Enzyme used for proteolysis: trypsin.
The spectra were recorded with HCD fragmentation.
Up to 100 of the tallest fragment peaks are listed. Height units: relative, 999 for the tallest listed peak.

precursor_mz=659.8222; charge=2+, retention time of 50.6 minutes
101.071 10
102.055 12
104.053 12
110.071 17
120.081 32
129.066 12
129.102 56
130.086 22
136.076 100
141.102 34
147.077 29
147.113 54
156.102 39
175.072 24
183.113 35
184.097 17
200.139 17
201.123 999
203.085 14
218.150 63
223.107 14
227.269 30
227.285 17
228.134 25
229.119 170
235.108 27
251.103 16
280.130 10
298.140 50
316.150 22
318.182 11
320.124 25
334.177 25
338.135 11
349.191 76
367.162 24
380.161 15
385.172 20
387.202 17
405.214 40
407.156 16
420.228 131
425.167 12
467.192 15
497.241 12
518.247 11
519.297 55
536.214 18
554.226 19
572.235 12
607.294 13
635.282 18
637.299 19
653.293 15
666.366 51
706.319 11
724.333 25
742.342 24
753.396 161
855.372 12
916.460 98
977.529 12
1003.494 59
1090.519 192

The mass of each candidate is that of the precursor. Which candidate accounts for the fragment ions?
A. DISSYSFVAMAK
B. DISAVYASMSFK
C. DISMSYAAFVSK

A. The matched b and y ions number 12 for A, 5 for B and 5 for C.

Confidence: firm
Peak identities: [(104.053, "Imm-M"), (120.081, "Imm-F"), (129.102, "y1-18"), (130.086, "y1-17"), (136.076, "Imm-Y"), (147.077, "int(SS-28)"), (147.113, "y1"), (175.072, "int(SS)"), (200.139, "y2-18"), (201.123, "a2"), (203.085, "int(AM)"), (218.150, "y2"), (223.107, "int(SY-28)"), (229.119, "b2"), (235.108, "int(SF)"), (251.103, "int(SY)"), (298.140, "b3-18"), (316.150, "b3"), (318.182, "int(FVA)"), (320.124, "int(SSY-18)"), (334.177, "int(SFV)"), (338.135, "int(SSY)"), (349.191, "y3"), (385.172, "b4-18"), (405.214, "int(SFVA)"), (420.228, "y4"), (425.167, "int(SSYS)"), (497.241, "int(YSFV)"), (519.297, "y5"), (666.366, "y6"), (753.396, "y7"), (916.460, "y8"), (1003.494, "y9"), (1090.519, "y10")]